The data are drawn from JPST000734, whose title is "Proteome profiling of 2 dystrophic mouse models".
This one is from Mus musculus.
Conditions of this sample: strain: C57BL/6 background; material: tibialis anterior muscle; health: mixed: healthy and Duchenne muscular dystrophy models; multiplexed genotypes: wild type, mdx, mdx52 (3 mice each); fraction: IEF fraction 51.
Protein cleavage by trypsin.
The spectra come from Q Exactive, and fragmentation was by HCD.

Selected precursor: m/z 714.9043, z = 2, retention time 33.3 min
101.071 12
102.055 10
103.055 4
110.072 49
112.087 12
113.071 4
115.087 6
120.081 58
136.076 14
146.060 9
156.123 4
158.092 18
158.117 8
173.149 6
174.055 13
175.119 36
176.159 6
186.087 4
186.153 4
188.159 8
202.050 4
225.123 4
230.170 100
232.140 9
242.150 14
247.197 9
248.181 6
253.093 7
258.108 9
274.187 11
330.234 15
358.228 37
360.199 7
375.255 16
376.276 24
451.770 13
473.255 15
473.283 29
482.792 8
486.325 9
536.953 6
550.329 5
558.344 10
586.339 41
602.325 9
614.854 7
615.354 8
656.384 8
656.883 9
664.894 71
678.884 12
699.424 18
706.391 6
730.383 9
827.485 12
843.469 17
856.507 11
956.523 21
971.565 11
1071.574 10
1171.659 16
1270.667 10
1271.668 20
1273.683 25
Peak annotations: y1 (175.119); y2 (232.140); y3 (360.199); y4 (473.283); y5 (602.325); y6 (730.383); y7 (843.469); y8 (1071.574); b1 (358.228); b2 (586.339); b3 (699.424); b4 (827.485); b5 (956.523); y1-NH3 (158.092); a1 (330.234); a2 (558.344); parent-NH3 2+ (706.391); imm Q (101.071); imm E (102.055); imm R-NH3 (112.087); intact tag (230.170)
Possible identities:
1. [TMT6plex]-QK[Succinyl]LQELQGR (prob. 90%)
Elemental formula: C58[13C]4H106N17[15N]O20 | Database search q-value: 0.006 | Protein: Apolipoprotein A-I (Apoa1, Q00623) | Protein positions: 155-163 | Taxon: Mus musculus | Neutral mass: 1427.794 Da | Order not fixed by the main ion series: none